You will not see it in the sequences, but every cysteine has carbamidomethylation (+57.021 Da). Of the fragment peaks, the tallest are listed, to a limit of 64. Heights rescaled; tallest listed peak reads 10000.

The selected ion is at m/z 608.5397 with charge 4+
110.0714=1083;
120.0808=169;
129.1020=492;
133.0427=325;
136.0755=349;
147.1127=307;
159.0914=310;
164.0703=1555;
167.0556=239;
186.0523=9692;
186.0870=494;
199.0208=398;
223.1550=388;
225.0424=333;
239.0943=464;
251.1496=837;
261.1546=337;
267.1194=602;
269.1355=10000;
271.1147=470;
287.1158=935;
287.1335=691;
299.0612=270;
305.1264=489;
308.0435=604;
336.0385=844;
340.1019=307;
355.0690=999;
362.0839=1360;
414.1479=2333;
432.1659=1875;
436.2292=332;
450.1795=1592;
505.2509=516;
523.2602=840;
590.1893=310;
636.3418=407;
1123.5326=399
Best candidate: HLGQSLNCNANVYMRPWENK [very likely, 90%]
PTMs: only the fixed ones; Molecular formula: C104H159N33O31S2; Error: -1.0 ppm; Precursor neutral mass: 2430.130 Da
Fragment matches:
147.1127,y(1)
261.1546,y(2)
1123.5326,y(8)
251.1496,b(2)
436.2292,b(4)
523.2602,b(5)
636.3418,b(6)
129.1020,y(1)-18
505.2509,b(5)-18
223.1550,a(2)
110.0714,imm(H)
133.0427,imm(C(cam))
136.0755,imm(Y)
159.0914,imm(W)

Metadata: Sample: Rattus norvegicus. The protease used was trypsin.